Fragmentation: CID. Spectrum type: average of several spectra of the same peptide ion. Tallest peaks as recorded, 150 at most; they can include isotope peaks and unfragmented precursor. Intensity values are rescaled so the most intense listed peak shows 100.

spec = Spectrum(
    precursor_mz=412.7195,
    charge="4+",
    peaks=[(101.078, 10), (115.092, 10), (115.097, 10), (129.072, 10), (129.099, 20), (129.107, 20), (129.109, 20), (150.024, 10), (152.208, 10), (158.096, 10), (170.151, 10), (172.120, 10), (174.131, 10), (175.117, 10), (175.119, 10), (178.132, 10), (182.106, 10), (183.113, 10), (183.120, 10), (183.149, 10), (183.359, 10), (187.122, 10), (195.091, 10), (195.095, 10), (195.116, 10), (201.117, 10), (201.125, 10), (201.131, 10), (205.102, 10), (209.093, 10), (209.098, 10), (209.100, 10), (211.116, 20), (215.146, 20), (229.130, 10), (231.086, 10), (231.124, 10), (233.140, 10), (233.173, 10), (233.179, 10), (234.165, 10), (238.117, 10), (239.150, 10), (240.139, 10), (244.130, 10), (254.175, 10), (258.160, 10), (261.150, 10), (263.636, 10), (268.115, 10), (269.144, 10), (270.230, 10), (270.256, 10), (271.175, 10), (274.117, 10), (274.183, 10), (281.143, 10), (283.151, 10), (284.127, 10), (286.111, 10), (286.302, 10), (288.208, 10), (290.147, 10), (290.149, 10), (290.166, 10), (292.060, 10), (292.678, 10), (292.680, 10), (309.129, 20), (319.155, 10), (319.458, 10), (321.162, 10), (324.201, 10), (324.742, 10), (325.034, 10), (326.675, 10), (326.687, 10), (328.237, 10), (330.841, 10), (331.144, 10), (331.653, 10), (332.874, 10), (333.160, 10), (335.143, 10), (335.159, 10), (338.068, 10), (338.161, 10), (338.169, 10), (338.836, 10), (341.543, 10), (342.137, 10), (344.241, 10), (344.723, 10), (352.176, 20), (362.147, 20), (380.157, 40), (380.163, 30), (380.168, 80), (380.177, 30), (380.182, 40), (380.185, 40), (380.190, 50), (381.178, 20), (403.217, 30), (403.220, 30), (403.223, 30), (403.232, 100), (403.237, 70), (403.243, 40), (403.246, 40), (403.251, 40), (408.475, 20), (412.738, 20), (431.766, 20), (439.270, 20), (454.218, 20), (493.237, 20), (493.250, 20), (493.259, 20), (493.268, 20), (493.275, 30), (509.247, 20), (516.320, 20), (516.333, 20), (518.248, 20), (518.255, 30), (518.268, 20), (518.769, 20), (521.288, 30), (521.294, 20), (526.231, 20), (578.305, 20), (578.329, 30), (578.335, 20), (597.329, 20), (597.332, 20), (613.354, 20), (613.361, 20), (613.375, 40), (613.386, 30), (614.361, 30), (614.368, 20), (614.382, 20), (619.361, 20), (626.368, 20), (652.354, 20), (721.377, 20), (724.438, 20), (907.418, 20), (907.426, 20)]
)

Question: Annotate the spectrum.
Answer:
158.096 → y1-NH3
175.119 → y1
195.091 → b2
238.117 → b6-H2O++
290.147 → y2
309.129 → b4
352.176 → a5
362.147 → b5-H2O
380.168 → b5
403.232 → y3
408.475 → prec-NH3++++
454.218 → b10++
493.250 → b6
509.247 → b11-H2O++
516.320 → y4
518.255 → b11++
521.288 → y9++
578.305 → y10++
613.361 → y5
907.426 → b10

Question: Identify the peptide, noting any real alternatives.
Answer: {"HGGGALNGDKQPLLDR": 0.99}

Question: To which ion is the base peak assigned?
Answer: At m/z 403.232: y3, corresponding to the last 3 residues (LDR), charge 1+.

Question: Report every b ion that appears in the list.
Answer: b2, b4, b5, b6, b10 and b11.